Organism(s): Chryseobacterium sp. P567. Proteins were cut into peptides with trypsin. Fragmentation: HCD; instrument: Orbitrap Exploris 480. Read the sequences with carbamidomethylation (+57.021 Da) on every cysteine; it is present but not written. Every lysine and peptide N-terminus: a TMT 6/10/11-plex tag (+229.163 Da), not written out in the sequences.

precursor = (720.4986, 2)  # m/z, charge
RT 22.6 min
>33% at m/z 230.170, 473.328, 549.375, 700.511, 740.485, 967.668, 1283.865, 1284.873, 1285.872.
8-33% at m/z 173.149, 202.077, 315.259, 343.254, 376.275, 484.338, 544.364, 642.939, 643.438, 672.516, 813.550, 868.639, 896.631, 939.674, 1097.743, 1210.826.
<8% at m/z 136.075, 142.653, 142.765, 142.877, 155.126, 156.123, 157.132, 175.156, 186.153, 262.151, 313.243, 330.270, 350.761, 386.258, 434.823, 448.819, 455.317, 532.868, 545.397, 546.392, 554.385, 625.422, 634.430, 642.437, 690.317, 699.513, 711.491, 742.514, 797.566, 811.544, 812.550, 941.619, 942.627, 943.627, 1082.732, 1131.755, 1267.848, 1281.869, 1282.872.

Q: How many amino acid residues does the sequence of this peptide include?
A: 7 residues in total.

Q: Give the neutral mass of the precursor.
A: 1438.983 Da, obtained as 2 × (m/z − 1.00728).

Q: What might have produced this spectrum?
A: IKPVAPK
P(correct): 0.99

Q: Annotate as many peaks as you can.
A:
ion	m/z
y1	376.275
y2	473.328
y3	544.364
y4	643.438
y5	740.485
y6	1097.743
y6 2+	549.375
b1	343.254
b2	700.511
b3	797.566
b4	896.631
b4 2+	448.819
b5	967.668
b5 2+	484.338
b6 2+	532.868
y2-H2O	455.317
y4-H2O	625.422
a1	315.259
a2	672.516
a4	868.639
a5	939.674
precursor-H2O 2+	711.491
internal-KPV	554.385
whole tag	230.170

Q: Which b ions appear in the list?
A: b1, b2, b3, b4, b5 and b6.

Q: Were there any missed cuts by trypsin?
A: No missed cleavages.

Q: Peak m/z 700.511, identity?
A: The ion observed at m/z 700.511 is b2. It represents the first 2 residues (IK), charge 1+.

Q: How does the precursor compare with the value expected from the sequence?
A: The theoretical value, m/z 720.4995, yields a relative error of -1.2 ppm.